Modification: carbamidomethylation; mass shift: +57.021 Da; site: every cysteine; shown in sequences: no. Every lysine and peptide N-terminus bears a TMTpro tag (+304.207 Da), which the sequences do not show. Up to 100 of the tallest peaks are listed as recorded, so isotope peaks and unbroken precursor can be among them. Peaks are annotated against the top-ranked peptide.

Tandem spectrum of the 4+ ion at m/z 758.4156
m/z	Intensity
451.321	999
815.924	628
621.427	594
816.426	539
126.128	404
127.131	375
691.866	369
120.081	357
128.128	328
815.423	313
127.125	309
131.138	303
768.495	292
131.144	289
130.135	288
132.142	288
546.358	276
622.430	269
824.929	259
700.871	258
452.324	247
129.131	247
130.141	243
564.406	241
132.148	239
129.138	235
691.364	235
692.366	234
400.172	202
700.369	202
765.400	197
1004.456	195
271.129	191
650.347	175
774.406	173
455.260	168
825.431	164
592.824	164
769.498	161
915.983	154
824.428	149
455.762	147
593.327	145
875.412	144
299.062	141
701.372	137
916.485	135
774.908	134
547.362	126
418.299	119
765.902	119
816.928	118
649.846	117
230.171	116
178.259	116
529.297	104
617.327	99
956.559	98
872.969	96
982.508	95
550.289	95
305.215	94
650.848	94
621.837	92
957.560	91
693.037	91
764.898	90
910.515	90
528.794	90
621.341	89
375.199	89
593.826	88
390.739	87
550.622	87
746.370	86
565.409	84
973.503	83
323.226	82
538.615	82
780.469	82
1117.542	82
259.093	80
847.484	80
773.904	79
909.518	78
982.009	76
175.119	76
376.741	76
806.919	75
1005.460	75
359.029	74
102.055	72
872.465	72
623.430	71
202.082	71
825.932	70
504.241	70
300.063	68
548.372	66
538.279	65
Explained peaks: y1 at 451.321, y3 at 621.427, tag reporter at 126.128, tag reporter at 127.131, b10-H2O 2+ M+1 at 691.866, immonium F at 120.081, tag reporter at 128.128, b12-H2O 2+ at 815.423, tag reporter at 127.125, tag reporter at 131.138, y4 at 768.495, tag reporter at 131.144, tag reporter at 130.135, tag reporter at 132.142, b2 at 546.358, y3 M+1 at 622.430, b12 2+ M+1 at 824.929, b10 2+ M+1 at 700.871, y1 M+1 at 452.324, tag reporter at 129.131, tag reporter at 130.141, y2 at 564.406, tag reporter at 132.148, tag reporter at 129.138, b10-H2O 2+ at 691.364, b10-H2O 2+ M+2 at 692.366, b10 2+ at 700.369, b9 2+ M+1 at 650.347, b5 2+ at 455.260, b12 2+ M+2 at 825.431, b7 2+ at 592.824, y4 M+1 at 769.498, b12 2+ at 824.428, b5 2+ M+1 at 455.762, b7 2+ M+1 at 593.327, b10 2+ M+2 at 701.372, b2 M+1 at 547.362, b1 at 418.299, b9 2+ at 649.846, b6 2+ M+1 at 529.297, y6 at 956.559, b13-NH3 2+ M+1 at 872.969, tag ion at 305.215, b9 2+ M+2 at 650.848, b8 2+ M+1 at 621.837, y6 M+1 at 957.560, b11-H2O 2+ at 764.898, b5 M+1 at 910.515, b6 2+ at 528.794, b8 2+ at 621.341, b7 2+ M+2 at 593.826, b4 2+ at 390.739, y2 M+1 at 565.409, b4 at 780.469, b11 2+ at 773.904, b5 at 909.518, immonium E at 102.055, b13-NH3 2+ at 872.465, y3 M+2 at 623.430, int SN at 202.082, b12 2+ M+3 at 825.932
Likeliest peptide: LQPHEFQGGTFTISNLGMFGIK
Estimated confidence: 0.99
Molecular formula: C127[13C]14H218N30[15N]4O37S
Precursor error: +1.3 ppm
Backbone bonds with an ion: 16 of 21
From protein: Dihydrolipoyllysine-residue acetyltransferase component of pyruvate dehydrogenase complex, mitochondrial (Dlat, Q8BMF4)
Species: Mus musculus
Order not fixed by the main ion series: P3-H4, I13-L16, G17-M18

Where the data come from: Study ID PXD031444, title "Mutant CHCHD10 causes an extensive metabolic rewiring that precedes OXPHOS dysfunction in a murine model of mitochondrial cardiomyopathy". The specimen is from Mus musculus. The sample: material: heart. Peptides were generated by digestion with trypsin. MS2 spectra: HCD, acquired on Orbitrap Fusion Lumos.